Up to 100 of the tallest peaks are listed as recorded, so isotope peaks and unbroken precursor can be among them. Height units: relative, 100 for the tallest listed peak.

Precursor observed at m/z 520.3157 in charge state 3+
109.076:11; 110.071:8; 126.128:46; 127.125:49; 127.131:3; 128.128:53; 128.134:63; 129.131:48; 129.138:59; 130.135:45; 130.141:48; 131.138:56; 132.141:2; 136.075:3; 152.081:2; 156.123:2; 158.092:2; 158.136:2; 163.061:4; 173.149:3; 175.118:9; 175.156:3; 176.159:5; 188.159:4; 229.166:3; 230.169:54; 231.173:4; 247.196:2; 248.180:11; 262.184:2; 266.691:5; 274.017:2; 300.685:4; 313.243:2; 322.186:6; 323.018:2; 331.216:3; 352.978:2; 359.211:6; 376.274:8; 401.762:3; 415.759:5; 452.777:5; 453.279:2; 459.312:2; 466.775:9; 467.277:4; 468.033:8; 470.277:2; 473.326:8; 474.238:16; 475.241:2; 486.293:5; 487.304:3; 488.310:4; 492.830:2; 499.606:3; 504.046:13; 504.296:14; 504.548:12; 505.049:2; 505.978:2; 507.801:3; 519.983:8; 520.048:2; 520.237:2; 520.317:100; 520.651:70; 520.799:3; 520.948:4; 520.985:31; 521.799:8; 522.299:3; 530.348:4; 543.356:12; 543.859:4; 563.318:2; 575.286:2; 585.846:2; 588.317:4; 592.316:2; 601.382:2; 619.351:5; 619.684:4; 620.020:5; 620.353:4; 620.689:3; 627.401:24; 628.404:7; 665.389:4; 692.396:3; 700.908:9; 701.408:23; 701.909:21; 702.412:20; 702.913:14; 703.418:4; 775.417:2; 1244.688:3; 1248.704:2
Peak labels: 376.274 [y1 +K(+229.16)], 473.326 [y2 +P], 530.348 [y3 +G], 627.401 [y4 +P], 492.830 [y5^2 +K(+229.16)], 543.356 [y6^2 +T], 359.211 [b1 +(+229.16)-E], 474.238 [b2 +D], 575.286 [b3 +T], 466.775 [b4^2 +K(+229.16)], 331.216 [a1], 520.317 [precursor^3], 230.169 [cleaved tag], 126.128 [reporter ion], 127.125 [reporter ion], 127.131 [reporter ion], 128.128 [reporter ion], 128.134 [reporter ion], 129.131 [reporter ion], 129.138 [reporter ion], 130.135 [reporter ion], 130.141 [reporter ion], 131.138 [reporter ion], 132.141 [reporter ion isotope], 231.173 [cleaved tag isotope], 467.277 [b4^2 isotope], 475.241 [b2 isotope], 520.651 [precursor^3 isotope], 520.985 [precursor^3 2nd isotope], 543.859 [y6^2 isotope], 628.404 [y4 isotope]
Matches:
1. (+229.16)-EDTK(+229.16)PGPK(+229.16) (prob. 99%)
Mods: a TMT 6/10/11-plex tag on the N-terminus, a TMT 6/10/11-plex tag on K4 and a TMT 6/10/11-plex tag on K8
Mass error: -5.3 ppm
Share of listed intensity explained: 70%
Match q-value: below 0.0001
Source protein: Protein PRRC2C (Prrc2c, Q3TLH4)
Precursor neutral mass: 1557.925 Da
Order not fixed by the main ion series: none

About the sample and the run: Taxonomy: Mus musculus. Sample conditions: material: CD4+ T cell blasts; extract: streptavidin affinity purification; mixed: p110δ-AviTag vs control pull-down, unstimulated vs TCR-stimulated. Protease used: trypsin. Setup: Q Exactive Plus, HCD.